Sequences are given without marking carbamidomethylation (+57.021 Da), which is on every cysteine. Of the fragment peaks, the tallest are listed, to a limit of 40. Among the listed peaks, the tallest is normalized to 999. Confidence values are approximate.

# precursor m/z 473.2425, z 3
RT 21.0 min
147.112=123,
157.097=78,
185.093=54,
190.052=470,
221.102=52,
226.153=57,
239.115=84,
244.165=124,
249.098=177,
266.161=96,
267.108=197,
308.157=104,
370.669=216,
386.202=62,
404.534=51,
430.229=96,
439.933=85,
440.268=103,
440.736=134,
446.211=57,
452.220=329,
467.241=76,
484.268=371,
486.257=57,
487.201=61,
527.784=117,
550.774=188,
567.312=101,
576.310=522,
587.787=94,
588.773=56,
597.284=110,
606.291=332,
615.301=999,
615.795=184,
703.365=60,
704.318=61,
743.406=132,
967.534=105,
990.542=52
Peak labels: 147.112 -> y1; 244.165 -> y2; 967.534 -> y9; 484.268 -> y9++; 527.784 -> y10++; 576.310 -> y11++; 430.229 -> y12+++; 267.108 -> b2; 587.787 -> b11++; 226.153 -> y2-H2O; 249.098 -> b2-H2O; 239.115 -> a2; 467.241 -> p-H2O+++
Possible peptides:
* (ac)-SHPSPTARPSNPK [0.90]
Formula: C60H96N20O20
Calculated monoisotopic mass: 1416.7110 Da
Error: -3.7 ppm
Matched intensity: 33%
Measured neutral mass: 1416.706 Da
Order not fixed by the main ion series: P5-N11

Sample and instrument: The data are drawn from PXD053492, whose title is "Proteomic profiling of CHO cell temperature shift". Organism(s): Cricetulus griseus. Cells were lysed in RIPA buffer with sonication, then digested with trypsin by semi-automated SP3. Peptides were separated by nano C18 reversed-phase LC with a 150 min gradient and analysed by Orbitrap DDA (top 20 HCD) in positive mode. Protein cleavage by trypsin. Mass spectrometer Orbitrap Eclipse, fragmentation HCD.